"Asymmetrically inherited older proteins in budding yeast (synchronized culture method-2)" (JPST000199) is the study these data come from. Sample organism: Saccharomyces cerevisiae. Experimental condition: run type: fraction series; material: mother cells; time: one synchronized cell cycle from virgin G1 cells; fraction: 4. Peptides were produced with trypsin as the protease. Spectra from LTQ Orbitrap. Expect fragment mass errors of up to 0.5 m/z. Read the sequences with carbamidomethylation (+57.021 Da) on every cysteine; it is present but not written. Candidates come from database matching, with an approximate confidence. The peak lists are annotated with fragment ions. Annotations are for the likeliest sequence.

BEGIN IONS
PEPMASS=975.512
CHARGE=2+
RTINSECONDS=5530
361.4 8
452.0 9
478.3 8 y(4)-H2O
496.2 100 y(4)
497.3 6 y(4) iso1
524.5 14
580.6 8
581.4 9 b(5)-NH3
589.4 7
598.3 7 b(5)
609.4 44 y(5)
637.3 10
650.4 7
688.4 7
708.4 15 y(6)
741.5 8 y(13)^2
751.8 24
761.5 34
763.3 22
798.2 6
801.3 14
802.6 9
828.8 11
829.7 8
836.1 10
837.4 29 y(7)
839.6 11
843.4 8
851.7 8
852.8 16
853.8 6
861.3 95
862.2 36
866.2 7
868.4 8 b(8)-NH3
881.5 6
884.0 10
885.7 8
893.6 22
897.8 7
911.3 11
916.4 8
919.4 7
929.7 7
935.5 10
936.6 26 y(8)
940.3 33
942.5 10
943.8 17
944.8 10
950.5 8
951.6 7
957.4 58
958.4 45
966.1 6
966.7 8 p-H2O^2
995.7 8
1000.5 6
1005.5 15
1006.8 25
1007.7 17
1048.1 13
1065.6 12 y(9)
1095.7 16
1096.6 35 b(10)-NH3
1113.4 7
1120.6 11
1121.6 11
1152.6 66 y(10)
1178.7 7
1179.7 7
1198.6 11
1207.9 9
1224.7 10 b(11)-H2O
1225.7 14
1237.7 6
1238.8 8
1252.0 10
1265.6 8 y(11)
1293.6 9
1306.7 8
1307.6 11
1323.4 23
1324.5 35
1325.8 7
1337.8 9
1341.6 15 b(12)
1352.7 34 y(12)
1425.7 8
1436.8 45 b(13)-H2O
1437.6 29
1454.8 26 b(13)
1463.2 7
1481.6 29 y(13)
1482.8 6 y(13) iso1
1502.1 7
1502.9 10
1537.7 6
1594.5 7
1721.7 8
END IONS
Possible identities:
#1 QNLIESISEVEVLPHDK (99%)
Elemental formula: C85H140N22O30 | Share of listed intensity explained: 34% | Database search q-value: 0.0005 | Source protein: Protein phosphatase 1 regulatory subunit SDS22 (SDS22, P36047) | Species: Saccharomyces cerevisiae | Residues the ladder does not order: Q1-I4, P14-K17